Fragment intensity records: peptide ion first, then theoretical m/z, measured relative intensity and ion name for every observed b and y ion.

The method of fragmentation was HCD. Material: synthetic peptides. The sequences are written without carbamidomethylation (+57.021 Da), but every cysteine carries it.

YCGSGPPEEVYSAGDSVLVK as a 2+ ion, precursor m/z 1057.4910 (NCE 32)
{795.406, 100} = y15^2|{1038.547, 57} = y10|{875.483, 36} = y9|{324.101, 33} = b2|{717.414, 27} = y7
{1492.753, 25} = y14|{359.265, 24} = y3|{1137.615, 21} = y11|{246.181, 21} = y2|{147.113, 20} = y1
{545.366, 19} = y5|{788.451, 17} = y8|{381.123, 15} = b3|{1266.658, 13} = y12|{1589.806, 6} = y15
{468.155, 6} = b4|{458.334, 6} = y4|{1076.435, 5} = b10|{977.367, 5} = b9

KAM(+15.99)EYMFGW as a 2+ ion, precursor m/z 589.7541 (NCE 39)
{205.097, 100} = y1|{262.119, 82} = y2|{639.281, 15} = b5|{770.321, 13} = b6|{476.217, 8} = b4
{347.175, 5} = b3|{409.187, 4} = y3|{200.139, 3} = b2|{974.411, 1} = b8|{459.198, 1} = b7^2

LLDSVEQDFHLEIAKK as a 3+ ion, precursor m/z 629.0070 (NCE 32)
{829.923, 100} = y14^2|{227.175, 55} = b2|{147.113, 39} = y1|{679.359, 37} = y11^2|{772.409, 32} = y13^2
{886.465, 27} = y15^2|{346.245, 19} = y3|{550.809, 19} = y9^2|{728.893, 17} = y12^2|{342.202, 15} = b3
{275.208, 13} = y2|{1100.610, 11} = y9|{459.329, 11} = y4|{588.372, 10} = y5|{614.838, 9} = y10^2
{1357.711, 9} = y11|{701.456, 8} = y6|{985.583, 8} = y8|{429.234, 7} = b4|{493.295, 7} = y8^2
{419.761, 3} = y7^2

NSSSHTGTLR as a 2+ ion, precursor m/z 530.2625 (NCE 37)
{547.320, 100} = y5|{858.443, 49} = y8|{771.411, 48} = y7|{684.379, 48} = y6|{446.272, 48} = y4
{175.119, 32} = y1|{202.082, 31} = b2|{342.693, 29} = y6^2|{473.241, 25} = y9^2|{429.725, 13} = y8^2
{386.209, 12} = y7^2|{945.475, 11} = y9|{389.251, 7} = y3|{288.203, 6} = y2|{289.114, 3} = b3
{614.253, 2} = b6

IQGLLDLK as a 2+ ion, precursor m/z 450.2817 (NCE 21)
{658.413, 100} = y6|{242.150, 48} = b2|{786.472, 25} = y7|{260.197, 22} = y2|{393.740, 15} = y7^2
{640.366, 9} = b6|{147.113, 6} = y1|{375.224, 6} = y3|{601.392, 5} = y5|{299.171, 5} = b3
{488.308, 4} = y4|{412.255, 3} = b4

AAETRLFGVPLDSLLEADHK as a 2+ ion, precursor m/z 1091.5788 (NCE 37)
{284.172, 100} = y2|{945.515, 82} = b9|{1270.679, 68} = b12|{1898.986, 47} = b18|{529.273, 33} = b5
{599.278, 24} = y5|{470.236, 23} = y4|{912.479, 22} = y8|{846.447, 19} = b8|{147.113, 18} = y1
{1357.711, 15} = b13|{712.362, 13} = y6|{789.425, 11} = b7|{679.359, 10} = b13^2|{399.199, 9} = y3
{825.446, 9} = y7|{619.325, 8} = y11^2

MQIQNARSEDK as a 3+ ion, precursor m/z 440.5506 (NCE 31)
{530.773, 100} = y9^2|{819.396, 66} = y7|{474.231, 46} = y8^2|{260.106, 41} = b2|{262.140, 38} = y2
{947.454, 38} = y8|{147.113, 29} = y1|{594.802, 22} = y10^2|{705.353, 14} = y6|{410.201, 13} = y7^2
{686.329, 9} = b6|{353.180, 8} = y6^2|{634.315, 8} = y5|{478.214, 8} = y4|{842.430, 1} = b7

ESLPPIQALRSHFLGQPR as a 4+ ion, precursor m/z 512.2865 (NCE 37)
{705.392, 100} = y12^2|{810.460, 77} = y14^2|{572.993, 57} = y15^3|{761.934, 47} = y13^2|{457.252, 37} = y4
{641.362, 33} = y11^2|{540.642, 30} = y14^3|{570.336, 25} = y5|{717.404, 13} = y6|{217.082, 10} = b2
{272.172, 9} = y2|{605.844, 8} = y10^2|{175.119, 5} = y1|{941.495, 4} = y8|{508.292, 4} = y13^3
{858.986, 4} = y15^2|{549.302, 3} = y9^2|{400.230, 2} = y3|{854.463, 2} = y7|{471.251, 2} = y8^2
{470.597, 1} = y12^3|{553.322, 1} = b10^2|{330.166, 1} = b3|{795.444, 1} = b14^2|{427.735, 1} = y7^2
{285.672, 1} = y5^2|{427.219, 1} = b4|{359.206, 1} = y6^2|{524.271, 1} = b5

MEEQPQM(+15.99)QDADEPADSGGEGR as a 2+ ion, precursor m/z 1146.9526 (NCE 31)
{845.375, 100} = y9|{888.360, 56} = y17^2|{562.258, 55} = y6|{974.417, 38} = y10|{261.090, 30} = b2
{1160.481, 26} = y12|{1089.444, 20} = y11|{390.133, 20} = b3|{1275.508, 18} = y13|{677.285, 17} = y7
{232.140, 16} = y2|{1775.714, 15} = y17|{518.192, 15} = b4|{475.226, 14} = y5|{1403.567, 12} = y14
{1550.602, 8} = y15|{175.119, 7} = y1|{418.204, 6} = y4|{748.322, 5} = y8|{743.303, 5} = b6
{1018.397, 3} = b8|{615.244, 3} = b5|{890.338, 3} = b7|{361.183, 3} = y3|{775.805, 2} = y15^2
{1678.661, 2} = y16|{1448.530, 2} = b12|{839.834, 2} = y16^2|{1133.424, 2} = b9|{952.390, 2} = y18^2

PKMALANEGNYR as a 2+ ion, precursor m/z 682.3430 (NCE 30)
{1138.531, 100} = y10|{1007.490, 57} = y9|{823.369, 51} = y7|{633.817, 42} = y11^2|{226.155, 39} = b2
{936.453, 37} = y8|{357.195, 23} = b3|{752.332, 20} = y6|{541.317, 14} = b5|{428.233, 13} = b4
{175.119, 12} = y1|{638.289, 11} = y5|{509.247, 6} = y4|{612.354, 4} = b6

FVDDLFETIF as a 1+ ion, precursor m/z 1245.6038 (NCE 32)
{477.198, 100} = b4|{247.144, 54} = b2|{590.282, 43} = b5|{362.171, 30} = b3|{737.350, 17} = b6
{279.170, 8} = y2